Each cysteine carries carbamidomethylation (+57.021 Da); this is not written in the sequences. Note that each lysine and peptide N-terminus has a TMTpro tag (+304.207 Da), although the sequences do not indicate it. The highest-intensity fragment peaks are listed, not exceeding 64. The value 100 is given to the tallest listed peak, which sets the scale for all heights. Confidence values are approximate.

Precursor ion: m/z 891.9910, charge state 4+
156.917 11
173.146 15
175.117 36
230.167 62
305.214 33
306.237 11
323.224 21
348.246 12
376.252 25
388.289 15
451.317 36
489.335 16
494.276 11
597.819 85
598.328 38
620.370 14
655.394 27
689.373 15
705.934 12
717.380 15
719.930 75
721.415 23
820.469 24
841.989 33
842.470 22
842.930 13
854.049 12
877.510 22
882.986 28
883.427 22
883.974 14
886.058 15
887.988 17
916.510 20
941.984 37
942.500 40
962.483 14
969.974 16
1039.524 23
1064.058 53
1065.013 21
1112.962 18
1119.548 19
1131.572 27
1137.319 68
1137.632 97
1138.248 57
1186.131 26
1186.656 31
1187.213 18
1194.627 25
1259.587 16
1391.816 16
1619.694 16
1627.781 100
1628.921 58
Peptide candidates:
  ALMTVGKEPFPTIYVDSQKENER (confidence 90%)
Modifications: only the fixed ones
Elemental formula: C141[13C]21H261N33[15N]6O47S
Precursor error: -3.7 ppm
Explained intensity: 31%
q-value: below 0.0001
Precursor neutral mass: 3563.935 Da
Order not shown by the fragments: V5-G6, K7-E8, P9-F10, P11-T12, I13-D16, S17-E22
Labelled peaks: 597.819: y7²⁺; 719.930: b8²⁺; 1064.058: y15²⁺; 941.984: y13²⁺; 175.117: y1; 305.214: cleaved tag; 841.989: b10²⁺; 376.252: b1; 1194.627: y7; 721.415: b4; 877.510: b6; 1119.548: y16-H2O²⁺; 489.335: b2; 620.370: b3; 842.930: y11²⁺

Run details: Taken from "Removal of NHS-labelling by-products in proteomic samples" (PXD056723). Organisms in this study: Homo sapiens and Bos taurus. Tryptic digests labelled with TMTpro, quenched/treated with Tris, hydroxylamine or methylamine (or methanol, ammonium hydroxide for protein mix, 3 h); channels pooled and phosphopeptides enriched with magnetic Zr IMAC beads; LC-MS/MS on Orbitrap Ascend. Sample conditions: strain: Expi293; material: cell line tryptic peptides; treatment: Tris quench. The protease here was trypsin. Run on Orbitrap Ascend, fragmented with HCD.